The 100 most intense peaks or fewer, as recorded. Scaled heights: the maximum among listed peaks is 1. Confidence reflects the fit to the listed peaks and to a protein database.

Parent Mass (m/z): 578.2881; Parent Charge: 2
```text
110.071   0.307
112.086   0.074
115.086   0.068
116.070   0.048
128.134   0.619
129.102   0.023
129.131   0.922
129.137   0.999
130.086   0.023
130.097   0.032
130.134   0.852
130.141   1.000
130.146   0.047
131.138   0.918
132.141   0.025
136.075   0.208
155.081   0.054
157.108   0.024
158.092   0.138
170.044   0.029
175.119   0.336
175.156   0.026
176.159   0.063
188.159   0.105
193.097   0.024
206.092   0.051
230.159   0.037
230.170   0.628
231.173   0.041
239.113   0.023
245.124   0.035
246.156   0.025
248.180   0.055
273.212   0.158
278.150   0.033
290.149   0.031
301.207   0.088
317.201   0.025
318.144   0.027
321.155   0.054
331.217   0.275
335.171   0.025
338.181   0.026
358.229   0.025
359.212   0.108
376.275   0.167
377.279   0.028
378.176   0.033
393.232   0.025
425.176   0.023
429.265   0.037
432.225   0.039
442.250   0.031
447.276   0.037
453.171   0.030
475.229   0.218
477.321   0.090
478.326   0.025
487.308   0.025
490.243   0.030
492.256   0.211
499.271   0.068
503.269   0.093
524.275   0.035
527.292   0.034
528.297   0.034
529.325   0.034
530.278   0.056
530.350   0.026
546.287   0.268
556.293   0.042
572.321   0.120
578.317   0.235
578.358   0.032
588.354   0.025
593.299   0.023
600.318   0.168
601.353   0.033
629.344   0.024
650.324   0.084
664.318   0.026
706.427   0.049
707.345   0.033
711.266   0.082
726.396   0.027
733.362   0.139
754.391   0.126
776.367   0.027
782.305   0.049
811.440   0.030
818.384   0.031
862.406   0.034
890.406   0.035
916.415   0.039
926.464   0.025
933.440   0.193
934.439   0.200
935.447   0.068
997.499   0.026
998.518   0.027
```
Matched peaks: 175.119 is y1 | 338.181 is y2 | 492.256 is y4 | 593.299 is y5 | 650.324 is y6 | 359.212 is b1 | 664.318 is b4 | 818.384 is b6 | 157.108 is y1-H2O | 158.092 is y1-NH3 | 321.155 is y2-NH3 | 378.176 is y3-NH3 | 475.229 is y4-NH3 | 733.362 is y7-CH4SO | 442.250 is b2-CH4SO | 499.271 is b3-CH4SO | 600.318 is b4-CH4SO | 754.391 is b6-CH4SO | 331.217 is a1 | 546.287 is precursor-CH4SO 2+ | 318.144 is internal PGY | 112.086 is imm R-NH3 | 136.075 is imm Y | 230.170 is intact tag | 128.134 is tag reporter | 129.131 is tag reporter | 129.137 is tag reporter | 130.134 is tag reporter | 130.141 is tag reporter | 130.146 is tag reporter | 131.138 is tag reporter | 132.141 is tag reporter isotope | 231.173 is intact tag isotope
Ranked matches:
- [TMT6plex]-EM[Oxidation]GTPGYR: 0.99
Modifications: a TMT 6/10/11-plex tag on the N-terminus and oxidation on M2; Formula: C46[13C]4H79N12[15N]O16S; Precursor error: +2.0 ppm; Species: Homo sapiens; Neutral mass: 1154.562 Da

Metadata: Species sampled: Homo sapiens. Conditions of this sample: strain: KKU-100; material: biliary tract cancer cells; extract: whole proteome. Peptides were generated by digestion with trypsin. MS instrument: Q Exactive.